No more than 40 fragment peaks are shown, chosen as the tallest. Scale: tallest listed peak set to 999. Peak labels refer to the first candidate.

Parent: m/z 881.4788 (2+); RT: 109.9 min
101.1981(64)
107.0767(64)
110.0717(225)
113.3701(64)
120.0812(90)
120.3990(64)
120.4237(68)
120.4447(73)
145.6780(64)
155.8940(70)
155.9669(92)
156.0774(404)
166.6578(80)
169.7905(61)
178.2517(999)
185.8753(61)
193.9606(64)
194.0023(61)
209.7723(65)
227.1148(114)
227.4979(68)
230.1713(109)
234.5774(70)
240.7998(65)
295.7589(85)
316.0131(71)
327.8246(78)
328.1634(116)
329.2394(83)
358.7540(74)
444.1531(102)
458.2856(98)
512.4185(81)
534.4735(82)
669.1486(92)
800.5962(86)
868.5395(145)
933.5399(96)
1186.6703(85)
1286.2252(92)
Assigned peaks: 156.0774: y1, 227.1148: y2, 328.1634: y3, 329.2394: b1, 458.2856: b2, 868.5395: b6-CH4SO, 1186.6703: b9-CH4SO, 110.0717: imm H, 120.0812: imm F, 230.1713: tag ion
Match: [TMT6plex]-VELM[Oxidation]LTGFNLATAH (prob. 60%) / anything else (prob. 40%)
Measured neutral mass: 1760.943 Da

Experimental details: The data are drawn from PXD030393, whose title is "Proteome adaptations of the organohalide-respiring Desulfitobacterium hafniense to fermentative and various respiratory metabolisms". The analysed material came from Desulfitobacterium hafniense DCB-2. Recorded for this sample: strain: DCB-2; material: cells; extract: OFF-Gel peptide fraction; fraction: 05. Digestion was done with trypsin. For these measurements the instrument was Orbitrap Fusion Lumos and fragmentation was done by HCD.